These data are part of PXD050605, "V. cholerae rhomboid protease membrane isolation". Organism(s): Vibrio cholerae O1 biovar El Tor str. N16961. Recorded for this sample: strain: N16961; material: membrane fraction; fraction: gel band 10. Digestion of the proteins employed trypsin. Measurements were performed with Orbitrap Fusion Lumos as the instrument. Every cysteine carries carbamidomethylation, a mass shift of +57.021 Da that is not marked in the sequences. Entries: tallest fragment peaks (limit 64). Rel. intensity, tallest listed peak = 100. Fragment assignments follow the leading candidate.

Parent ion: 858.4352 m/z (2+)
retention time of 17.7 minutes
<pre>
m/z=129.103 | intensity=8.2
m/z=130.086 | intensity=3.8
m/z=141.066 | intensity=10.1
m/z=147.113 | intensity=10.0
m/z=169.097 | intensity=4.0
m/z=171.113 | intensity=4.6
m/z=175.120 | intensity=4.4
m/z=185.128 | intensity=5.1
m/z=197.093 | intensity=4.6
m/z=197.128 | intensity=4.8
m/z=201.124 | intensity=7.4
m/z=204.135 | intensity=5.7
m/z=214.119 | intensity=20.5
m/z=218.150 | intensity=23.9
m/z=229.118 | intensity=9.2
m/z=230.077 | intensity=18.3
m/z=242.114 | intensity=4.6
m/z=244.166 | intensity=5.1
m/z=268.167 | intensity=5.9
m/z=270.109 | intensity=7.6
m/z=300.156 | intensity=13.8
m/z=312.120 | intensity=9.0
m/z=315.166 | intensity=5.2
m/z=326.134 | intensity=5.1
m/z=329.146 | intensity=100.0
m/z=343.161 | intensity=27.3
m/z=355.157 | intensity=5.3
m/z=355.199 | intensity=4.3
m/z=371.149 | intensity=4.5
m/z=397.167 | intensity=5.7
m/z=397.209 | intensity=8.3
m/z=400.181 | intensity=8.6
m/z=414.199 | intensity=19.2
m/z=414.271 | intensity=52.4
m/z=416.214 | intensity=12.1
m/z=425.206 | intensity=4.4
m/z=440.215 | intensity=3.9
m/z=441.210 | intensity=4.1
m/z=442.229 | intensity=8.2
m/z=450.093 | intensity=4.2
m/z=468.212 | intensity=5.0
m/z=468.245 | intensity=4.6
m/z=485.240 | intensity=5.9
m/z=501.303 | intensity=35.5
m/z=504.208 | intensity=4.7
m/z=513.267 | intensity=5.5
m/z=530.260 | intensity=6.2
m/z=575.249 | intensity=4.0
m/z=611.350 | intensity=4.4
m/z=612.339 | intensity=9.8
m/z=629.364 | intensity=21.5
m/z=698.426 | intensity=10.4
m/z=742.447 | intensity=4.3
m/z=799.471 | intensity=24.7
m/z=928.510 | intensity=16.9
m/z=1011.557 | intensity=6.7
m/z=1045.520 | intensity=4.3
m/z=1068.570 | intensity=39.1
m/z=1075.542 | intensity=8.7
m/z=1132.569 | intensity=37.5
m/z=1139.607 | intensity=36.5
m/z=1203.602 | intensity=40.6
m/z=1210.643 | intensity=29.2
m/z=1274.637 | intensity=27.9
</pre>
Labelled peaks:
y1 147.11
y2 218.15
y4 414.27
y5 501.30
y6 629.36
y7 742.45
y8 799.47
y9 928.51
y10 1075.54
y11 1132.57
y12 1203.60
y13 1274.64
b2 214.12
b3 329.15
b4 442.23
b5 513.27
y1-H2O 129.10
y1-NH3 130.09
y2-NH3 201.12
y6-H2O 611.35
y6-NH3 612.34
y11-CH4SO 1068.57
y12-CH4SO 1139.61
y13-CH4SO 1210.64
b2-NH3 197.09
b3-NH3 312.12
b4-NH3 425.21
internal GI 171.11
internal LA 185.13
internal PV 197.13
internal DL 229.12
internal ND 230.08
internal PVA 268.17
internal DLA 300.16
internal NDL 343.16
internal SPVA 355.20
internal NDLA 414.20
First choice: VNDLAAGM(ox)EGIQSPVAK
Chance of being right: 99%
Other contenders: none
PTMs: oxidation on M8 | Formula: C72H122N20O26S | Calculated monoisotopic mass: 1714.8560 Da | Error: -0.1 ppm | Cleavages seen: 14 of 16 | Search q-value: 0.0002 | From protein: Aspartate--tRNA ligase (aspS, Q9KSU0) | Order taken from the database: V1-N2, P14-V15